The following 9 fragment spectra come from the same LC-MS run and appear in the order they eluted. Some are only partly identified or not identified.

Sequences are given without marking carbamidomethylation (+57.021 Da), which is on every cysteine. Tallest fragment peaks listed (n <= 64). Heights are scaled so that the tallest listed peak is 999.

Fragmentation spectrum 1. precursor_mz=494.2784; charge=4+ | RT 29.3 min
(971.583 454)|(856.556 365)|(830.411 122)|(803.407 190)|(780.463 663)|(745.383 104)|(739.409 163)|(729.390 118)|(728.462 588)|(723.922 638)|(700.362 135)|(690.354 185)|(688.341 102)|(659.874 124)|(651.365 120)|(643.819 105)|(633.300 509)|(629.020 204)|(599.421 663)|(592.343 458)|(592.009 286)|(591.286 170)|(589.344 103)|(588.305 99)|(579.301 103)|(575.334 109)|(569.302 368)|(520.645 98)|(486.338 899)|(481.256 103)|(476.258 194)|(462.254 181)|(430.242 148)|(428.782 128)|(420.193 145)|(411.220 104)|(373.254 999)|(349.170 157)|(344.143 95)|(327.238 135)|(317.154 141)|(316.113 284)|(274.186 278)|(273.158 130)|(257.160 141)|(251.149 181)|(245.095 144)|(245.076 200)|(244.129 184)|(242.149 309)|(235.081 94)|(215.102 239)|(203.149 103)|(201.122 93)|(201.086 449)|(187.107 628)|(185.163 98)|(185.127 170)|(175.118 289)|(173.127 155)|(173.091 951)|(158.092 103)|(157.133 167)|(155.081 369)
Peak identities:
- y1, 175.12
- y2, 274.19
- y3, 373.25
- y4, 486.34
- y5, 599.42
- y6, 728.46
- y7, 856.56
- y7²⁺, 428.78
- y8, 971.58
- y11²⁺, 659.87
- y12²⁺, 723.92
- y13²⁺, 780.46
- y13³⁺, 520.65
- y15³⁺, 592.01
- b2, 201.09
- b3, 316.11
- b12²⁺, 688.34
- y1-NH3, 158.09
- y2-NH3, 257.16
- y11-NH3²⁺, 651.37
- a2, 173.09
- int(DV-CO), 187.11
- int(DV), 215.10
- int(D(-h2o)H), 235.08
- int(DK), 244.13
- int(ED), 245.08
- int(HI), 251.15
- int(EDV), 344.14
- int(IKD(-h2o)H), 476.26
- y15³⁺ isotope, 592.34
Assignment: AEDVIKD(-h2o)HIDKELIVVR (likely) or AEDVIKDHID(-h2o)KELIVVR (unlikely)
Positional isomers that this scan does not fully resolve.
Observed mass: 1973.084 Da

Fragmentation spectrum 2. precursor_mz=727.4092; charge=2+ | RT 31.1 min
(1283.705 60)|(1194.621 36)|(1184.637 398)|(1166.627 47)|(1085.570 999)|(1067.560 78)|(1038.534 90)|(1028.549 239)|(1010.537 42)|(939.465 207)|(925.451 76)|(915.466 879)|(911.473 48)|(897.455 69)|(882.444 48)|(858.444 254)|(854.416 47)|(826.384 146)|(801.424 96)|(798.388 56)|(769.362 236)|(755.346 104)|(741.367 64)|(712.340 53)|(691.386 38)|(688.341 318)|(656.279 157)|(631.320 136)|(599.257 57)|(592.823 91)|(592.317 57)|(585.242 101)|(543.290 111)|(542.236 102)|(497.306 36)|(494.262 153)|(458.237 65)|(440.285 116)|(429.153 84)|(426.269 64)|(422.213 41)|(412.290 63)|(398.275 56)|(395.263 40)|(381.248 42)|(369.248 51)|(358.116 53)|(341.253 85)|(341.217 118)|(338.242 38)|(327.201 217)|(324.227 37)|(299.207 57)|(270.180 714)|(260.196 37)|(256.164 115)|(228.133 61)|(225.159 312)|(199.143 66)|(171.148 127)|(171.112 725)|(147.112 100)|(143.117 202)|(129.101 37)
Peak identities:
- y1, 147.11
- y2, 260.20
- y4, 494.26
- y5, 631.32
- y6, 688.34
- y7, 801.42
- y8, 858.44
- y9, 915.47
- y9²⁺, 458.24
- y10, 1028.55
- y11, 1085.57
- y11²⁺, 543.29
- y12, 1184.64
- y12²⁺, 592.82
- y13, 1283.71
- b2, 171.11
- b3, 270.18
- b4, 369.25
- b5, 426.27
- b13, 1194.62
- y1-H2O, 129.10
- a2, 143.12
- a4, 341.25
- a5, 398.28
- a13, 1166.63
- int(VV-CO), 171.15
- int(VV), 199.14
- int(GLG), 228.13
- int(VVG), 256.16
- int(AVVG), 327.20
- int(LGGL), 341.22
- int(GHM(diox)), 358.12
- int(GHM(diox)A), 429.15
Assignment: VAVVGLGGLGHM(diox)AIK (probable)
Calculated monoisotopic mass: 1452.8123 Da | Explained intensity: 72% | Backbone bonds with an ion: 12 of 14 | Observed mass: 1452.804 Da

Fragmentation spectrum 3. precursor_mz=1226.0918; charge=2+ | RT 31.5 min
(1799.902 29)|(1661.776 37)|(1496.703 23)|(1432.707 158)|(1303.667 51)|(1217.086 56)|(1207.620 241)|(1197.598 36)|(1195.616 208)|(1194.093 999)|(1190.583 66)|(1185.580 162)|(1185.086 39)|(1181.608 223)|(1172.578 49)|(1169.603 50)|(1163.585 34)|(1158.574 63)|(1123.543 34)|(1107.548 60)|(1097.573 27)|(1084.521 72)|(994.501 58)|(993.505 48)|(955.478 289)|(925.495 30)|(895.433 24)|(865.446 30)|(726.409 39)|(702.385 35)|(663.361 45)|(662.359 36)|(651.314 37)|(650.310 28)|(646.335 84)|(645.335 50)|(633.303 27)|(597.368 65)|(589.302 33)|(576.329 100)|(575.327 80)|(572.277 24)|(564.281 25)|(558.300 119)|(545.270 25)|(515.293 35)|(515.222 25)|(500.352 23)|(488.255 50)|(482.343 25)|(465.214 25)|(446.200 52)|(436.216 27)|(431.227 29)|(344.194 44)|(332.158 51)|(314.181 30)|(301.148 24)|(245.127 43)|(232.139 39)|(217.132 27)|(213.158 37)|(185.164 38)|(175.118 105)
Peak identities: no assignments
Assignment: unassigned
Observed mass: 2450.169 Da

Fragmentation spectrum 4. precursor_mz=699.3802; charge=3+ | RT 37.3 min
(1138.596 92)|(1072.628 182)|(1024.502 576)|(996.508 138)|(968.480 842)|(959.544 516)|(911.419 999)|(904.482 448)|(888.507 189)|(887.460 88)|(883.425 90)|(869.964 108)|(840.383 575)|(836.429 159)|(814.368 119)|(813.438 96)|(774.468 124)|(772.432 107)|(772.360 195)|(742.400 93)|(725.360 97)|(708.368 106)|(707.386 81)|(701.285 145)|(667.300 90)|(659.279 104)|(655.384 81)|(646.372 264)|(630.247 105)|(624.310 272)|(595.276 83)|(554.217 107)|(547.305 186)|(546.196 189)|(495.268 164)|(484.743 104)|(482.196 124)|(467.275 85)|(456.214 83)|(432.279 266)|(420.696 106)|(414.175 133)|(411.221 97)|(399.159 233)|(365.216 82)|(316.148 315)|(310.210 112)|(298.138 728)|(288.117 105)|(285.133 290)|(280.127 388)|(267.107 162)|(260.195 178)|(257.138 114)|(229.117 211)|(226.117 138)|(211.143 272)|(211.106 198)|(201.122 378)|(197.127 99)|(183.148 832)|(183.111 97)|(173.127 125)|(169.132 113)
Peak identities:
- y2, 260.20
- y4, 432.28
- y5, 547.31
- y6, 646.37
- y7, 774.47
- y8, 888.51
- y9, 959.54
- y10, 1072.63
- y16²⁺, 869.96
- b2, 211.14
- b4, 495.27
- b5, 624.31
- b6, 725.36
- b7, 840.38
- b7²⁺, 420.70
- b8, 911.42
- b8²⁺, 456.21
- b9, 1024.50
- a2, 183.15
- a4, 467.28
- a8, 883.43
- a9, 996.51
- int(FH-CO), 257.14
- int(HE), 267.11
- int(FH), 285.13
- int(TDA), 288.12
- int(VDT-H2O), 298.14
- int(VDT), 316.15
- int(FHE), 414.18
Assignment: (+26)-AIFHETDALIANKVDTALK (probable)
Calculated monoisotopic mass: 2095.1314 Da | Explained intensity: 58% | Backbone bonds with an ion: 15 of 18 | Observed mass: 2095.119 Da

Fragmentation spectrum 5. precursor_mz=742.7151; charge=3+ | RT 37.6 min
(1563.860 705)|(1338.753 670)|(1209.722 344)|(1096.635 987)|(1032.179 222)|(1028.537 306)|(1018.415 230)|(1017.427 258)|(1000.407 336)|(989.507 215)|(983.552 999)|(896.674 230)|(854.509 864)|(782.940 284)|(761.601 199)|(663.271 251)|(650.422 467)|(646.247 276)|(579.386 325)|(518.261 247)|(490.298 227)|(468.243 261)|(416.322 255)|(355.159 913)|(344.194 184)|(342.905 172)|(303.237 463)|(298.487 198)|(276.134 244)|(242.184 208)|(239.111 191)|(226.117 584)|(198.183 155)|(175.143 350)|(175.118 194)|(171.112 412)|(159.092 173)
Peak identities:
- y1, 175.14
- y2, 303.24
- y3, 416.32
- y4, 579.39
- y5, 650.42
- y7, 854.51
- y8, 983.55
- y9, 1096.64
- y10, 1209.72
- y11, 1338.75
- y13, 1563.86
- b2, 171.11
- b7, 663.27
- b10, 1017.43
- b4-NH3, 355.16
- b7-NH3, 646.25
- b10-NH3, 1000.41
- int(PQ), 226.12
- int(LK), 242.18
- int(GFA), 276.13
- int(PQEI), 468.24
Assignment: IGNSGSM(ox)PQEIIEGFAYLKK(me2) (possible) or IGNSGSM(ox)PQEIIEGFAYLK(me2)K (possible)
Positional isomers that this scan does not fully resolve.
Observed mass: 2225.123 Da

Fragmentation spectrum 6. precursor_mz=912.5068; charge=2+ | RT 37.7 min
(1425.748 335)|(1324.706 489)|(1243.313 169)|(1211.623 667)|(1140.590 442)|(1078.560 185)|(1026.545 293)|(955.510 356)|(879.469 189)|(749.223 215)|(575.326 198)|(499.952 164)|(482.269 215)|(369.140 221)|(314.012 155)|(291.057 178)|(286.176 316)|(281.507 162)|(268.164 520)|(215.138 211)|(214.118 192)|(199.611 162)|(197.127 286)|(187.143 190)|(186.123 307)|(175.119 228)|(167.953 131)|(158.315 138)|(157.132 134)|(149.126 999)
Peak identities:
- y5, 575.33
- y9, 955.51
- y10, 1026.55
- y11, 1140.59
- y12, 1211.62
- y13, 1324.71
- y14, 1425.75
- b2, 215.14
- b3, 286.18
- y1-NH3, 186.12
- b2-H2O, 197.13
- b3-H2O, 268.16
- a2, 187.14
Assignment: LTALTLANAGHSVIAGMR(me2) (possible)
Observed mass: 1822.999 Da

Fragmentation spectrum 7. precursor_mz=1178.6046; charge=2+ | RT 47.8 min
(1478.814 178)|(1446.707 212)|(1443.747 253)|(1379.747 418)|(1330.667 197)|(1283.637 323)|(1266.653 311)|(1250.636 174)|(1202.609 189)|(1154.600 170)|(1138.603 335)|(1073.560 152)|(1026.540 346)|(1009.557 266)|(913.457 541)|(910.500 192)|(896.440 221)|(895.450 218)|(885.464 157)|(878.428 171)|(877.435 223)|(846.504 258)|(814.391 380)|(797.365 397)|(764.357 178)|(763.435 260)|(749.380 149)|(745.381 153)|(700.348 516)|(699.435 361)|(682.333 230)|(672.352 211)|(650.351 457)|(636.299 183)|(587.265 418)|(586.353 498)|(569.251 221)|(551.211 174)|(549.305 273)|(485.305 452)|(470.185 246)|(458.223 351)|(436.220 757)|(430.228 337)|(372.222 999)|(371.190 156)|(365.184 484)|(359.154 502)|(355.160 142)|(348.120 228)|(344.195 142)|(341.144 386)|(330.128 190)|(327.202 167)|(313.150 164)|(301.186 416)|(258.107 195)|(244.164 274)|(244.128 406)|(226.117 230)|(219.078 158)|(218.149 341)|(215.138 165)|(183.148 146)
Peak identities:
- y2, 218.15
- y3, 365.18
- y4, 436.22
- y5, 549.31
- y6, 650.35
- y7, 763.44
- y8, 910.50
- y9, 1073.56
- y10, 1202.61
- y11, 1330.67
- y12, 1443.75
- b2, 244.13
- b3, 359.15
- b4, 458.22
- b5, 587.27
- b6, 700.35
- b7, 814.39
- b8, 913.46
- b9, 1026.54
- b10, 1154.60
- b11, 1283.64
- b12, 1446.71
- y3-CH4SO, 301.19
- y4-CH4SO, 372.22
- y5-CH4SO, 485.31
- y6-CH4SO, 586.35
- y7-CH4SO, 699.44
- y8-CH4SO, 846.50
- y10-CH4SO, 1138.60
- y12-CH4SO, 1379.75
- y13-CH4SO, 1478.81
- b2-H2O, 226.12
- b3-H2O, 341.14
- b5-H2O, 569.25
- b6-H2O, 682.33
- b7-NH3, 797.37
- b8-H2O, 895.45
- b8-NH3, 896.44
- a4, 430.23
- a6, 672.35
- a8, 885.46
- int(LT), 215.14
- int(AM(ox)), 219.08
- int(QE), 258.11
- int(LNV), 327.20
- int(N(deam)DV), 330.13
- int(LQE), 371.19
Assignment: KN(deam)DVELNVLQEYFLTIAM(ox)AK (probable)
Calculated monoisotopic mass: 2355.2032 Da | Explained intensity: 82% | Backbone bonds with an ion: 17 of 19 | Observed mass: 2355.195 Da

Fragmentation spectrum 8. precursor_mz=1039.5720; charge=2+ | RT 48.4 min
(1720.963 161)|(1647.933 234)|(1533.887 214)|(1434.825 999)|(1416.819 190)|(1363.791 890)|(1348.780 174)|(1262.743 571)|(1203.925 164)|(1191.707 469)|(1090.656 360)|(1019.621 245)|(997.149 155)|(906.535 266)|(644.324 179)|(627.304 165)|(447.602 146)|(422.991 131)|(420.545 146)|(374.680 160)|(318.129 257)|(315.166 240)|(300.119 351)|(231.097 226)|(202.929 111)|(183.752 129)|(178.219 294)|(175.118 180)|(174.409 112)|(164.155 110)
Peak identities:
- y1, 175.12
- y7, 906.54
- y8, 1019.62
- y9, 1090.66
- y10, 1191.71
- y11, 1262.74
- y12, 1363.79
- y13, 1434.83
- y14, 1533.89
- y15, 1647.93
- b2, 231.10
- b3, 318.13
- b6, 644.32
- y13-H2O, 1416.82
- b3-H2O, 300.12
- int(SLN), 315.17
Assignment: TESLNVATATAIILSE(me)FKR (likely)
Observed mass: 2077.129 Da

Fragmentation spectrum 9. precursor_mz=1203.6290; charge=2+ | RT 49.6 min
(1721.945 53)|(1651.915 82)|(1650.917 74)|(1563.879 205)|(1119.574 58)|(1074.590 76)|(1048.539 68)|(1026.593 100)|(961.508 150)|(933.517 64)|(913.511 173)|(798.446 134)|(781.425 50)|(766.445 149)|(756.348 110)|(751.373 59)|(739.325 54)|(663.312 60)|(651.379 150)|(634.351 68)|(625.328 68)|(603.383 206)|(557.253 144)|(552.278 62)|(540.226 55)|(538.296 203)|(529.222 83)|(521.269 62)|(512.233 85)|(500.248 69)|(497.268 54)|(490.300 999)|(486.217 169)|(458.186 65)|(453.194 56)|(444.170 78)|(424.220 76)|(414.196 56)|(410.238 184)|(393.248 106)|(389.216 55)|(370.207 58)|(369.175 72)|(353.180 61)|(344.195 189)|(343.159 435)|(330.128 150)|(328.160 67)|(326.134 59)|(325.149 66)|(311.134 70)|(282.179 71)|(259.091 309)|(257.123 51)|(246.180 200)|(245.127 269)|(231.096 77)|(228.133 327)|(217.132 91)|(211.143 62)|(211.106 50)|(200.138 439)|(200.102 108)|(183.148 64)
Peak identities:
- y2, 246.18
- y3, 393.25
- y4, 490.30
- y5, 603.38
- y6, 766.45
- y7, 913.51
- y8, 1026.59
- y13, 1563.88
- y14, 1650.92
- y15, 1721.95
- b2, 228.13
- b3, 343.16
- b4, 486.22
- b5, 557.25
- b7, 756.35
- b2-NH3, 211.11
- b3-H2O, 325.15
- b3-NH3, 326.13
- b5-NH3, 540.23
- b7-NH3, 739.33
- a2, 200.14
- int(PL-CO), 183.15
- int(AQ), 200.10
- int(PL), 211.14
- int(PF-CO), 217.13
- int(DE(me)-CO), 231.10
- int(PF), 245.13
- int(QQ), 257.12
- int(DE(me)), 259.09
- int(PLA), 282.18
- int(AQQ), 328.16
- int(DE(me)A), 330.13
- int(PFV), 344.20
- int(QQL), 370.21
- int(QLF), 389.22
- int(PLAQ), 410.24
- int(E(me)AQA), 414.20
- int(LFY), 424.22
- int(DE(me)AQ), 458.19
- int(FYLP), 521.27
- int(PLAQQ), 538.30
- int(QLFY), 552.28
- int(PLAQQL), 651.38
- y14 isotope, 1651.92
Assignment: NIDE(me)AQASPLAQQLFYLPFVK (probable)
Calculated monoisotopic mass: 2405.2631 Da | Explained intensity: 82% | Backbone bonds with an ion: 14 of 20 | Observed mass: 2405.243 Da

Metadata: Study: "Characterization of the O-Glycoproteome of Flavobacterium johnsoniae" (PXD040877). organism=Flavobacterium johnsoniae UW101. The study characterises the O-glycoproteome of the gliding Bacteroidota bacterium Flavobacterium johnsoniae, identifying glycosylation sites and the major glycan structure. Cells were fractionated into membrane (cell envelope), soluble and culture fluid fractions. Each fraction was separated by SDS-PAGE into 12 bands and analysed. The peptides result from digestion with trypsin. Acquisition instrument: Orbitrap Fusion Lumos.